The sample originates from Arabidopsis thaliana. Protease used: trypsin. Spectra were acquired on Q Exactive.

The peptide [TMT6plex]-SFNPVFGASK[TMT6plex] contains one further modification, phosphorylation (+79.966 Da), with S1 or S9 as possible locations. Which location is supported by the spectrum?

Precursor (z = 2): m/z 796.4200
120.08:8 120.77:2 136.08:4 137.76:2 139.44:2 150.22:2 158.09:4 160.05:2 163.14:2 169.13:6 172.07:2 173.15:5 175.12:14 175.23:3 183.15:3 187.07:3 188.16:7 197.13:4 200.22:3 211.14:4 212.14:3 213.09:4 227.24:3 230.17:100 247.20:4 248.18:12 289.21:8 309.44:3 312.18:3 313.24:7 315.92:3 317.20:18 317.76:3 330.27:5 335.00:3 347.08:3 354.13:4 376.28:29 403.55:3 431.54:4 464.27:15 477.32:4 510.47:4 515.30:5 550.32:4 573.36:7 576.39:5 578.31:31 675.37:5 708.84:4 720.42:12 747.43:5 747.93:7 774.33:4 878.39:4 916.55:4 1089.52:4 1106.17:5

The observation of b1 at 317.20, b2 at 464.27 and b3 at 578.31 is consistent with S9 and inconsistent with S1. The site is S9, that is, [TMT6plex]-SFNPVFGAS[Phospho]K[TMT6plex].

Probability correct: 0.99
What each peak is: 120.08 imm F; 230.17 tag ion; 289.21 a1; 317.20 b1; 376.28 y1; 464.27 b2; 550.32 a3; 573.36 y4-H3PO4; 578.31 b3; 675.37 b4; 720.42 y5-H3PO4; 747.43 precursor-H3PO4²⁺; 747.93 precursor-H3PO4²⁺ M+1; 916.55 y7-H3PO4